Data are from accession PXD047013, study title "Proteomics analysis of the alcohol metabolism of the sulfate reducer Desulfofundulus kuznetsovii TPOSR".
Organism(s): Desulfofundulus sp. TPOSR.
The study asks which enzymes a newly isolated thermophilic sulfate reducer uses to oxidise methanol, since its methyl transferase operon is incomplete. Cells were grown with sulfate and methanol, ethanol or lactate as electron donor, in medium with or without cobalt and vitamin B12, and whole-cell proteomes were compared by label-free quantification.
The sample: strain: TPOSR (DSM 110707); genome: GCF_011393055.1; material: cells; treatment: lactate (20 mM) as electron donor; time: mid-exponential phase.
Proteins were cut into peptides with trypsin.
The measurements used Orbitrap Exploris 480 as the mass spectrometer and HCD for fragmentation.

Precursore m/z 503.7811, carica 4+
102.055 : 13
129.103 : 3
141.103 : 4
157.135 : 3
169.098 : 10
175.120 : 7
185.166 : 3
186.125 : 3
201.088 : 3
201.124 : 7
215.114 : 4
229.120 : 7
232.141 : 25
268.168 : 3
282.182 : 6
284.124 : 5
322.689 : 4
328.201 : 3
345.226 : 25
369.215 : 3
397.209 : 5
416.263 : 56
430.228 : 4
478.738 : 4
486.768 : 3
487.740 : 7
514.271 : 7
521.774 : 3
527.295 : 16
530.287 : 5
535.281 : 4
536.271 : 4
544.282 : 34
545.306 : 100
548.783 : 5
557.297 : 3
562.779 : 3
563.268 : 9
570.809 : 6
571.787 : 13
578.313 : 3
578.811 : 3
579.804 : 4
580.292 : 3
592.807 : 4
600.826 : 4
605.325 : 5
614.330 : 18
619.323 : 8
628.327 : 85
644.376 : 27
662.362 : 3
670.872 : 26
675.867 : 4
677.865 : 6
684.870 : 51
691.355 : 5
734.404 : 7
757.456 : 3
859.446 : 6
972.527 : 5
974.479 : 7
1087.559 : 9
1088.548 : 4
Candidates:
#1 GYRGEKPADLPALVEAIGR, firm
Modifications: none
Elemental formula: C89H146N26O27
Theoretical neutral mass: 2011.0851 Da
Error: +5.1 ppm
Matched intensity: 78%
Cleavages seen: 12 of 18
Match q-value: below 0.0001
Protein match: Acetyltransferase (SAMN02745219_01243, A0A1M6ELP2)
Location: 617-635
Precursor neutral mass: 2011.095 Da
Ion assignments:
immonium E	102.055
internal PA-CO	141.103
internal PA	169.098
y1	175.120
internal EA	201.088
internal DL-CO	201.124
y2-NH3	215.114
internal DL	229.120
y2	232.141
internal LPA	282.182
internal PAD	284.124
y6++	322.689
y3-NH3	328.201
y3	345.226
internal PADL	397.209
y4	416.263
b8++	430.228
b9-H2O++	478.738
b9++	487.740
y5-H2O	527.295
b10-H2O++	535.281
b10++	544.282
y5	545.306
b11++	592.807
b12-H2O++	619.323
b12++	628.327
y6	644.376
b13-H2O++	675.867
b13++	684.870
b6	691.355
b14++	734.404
y7	757.456
b8	859.446
b9	974.479
b10	1087.559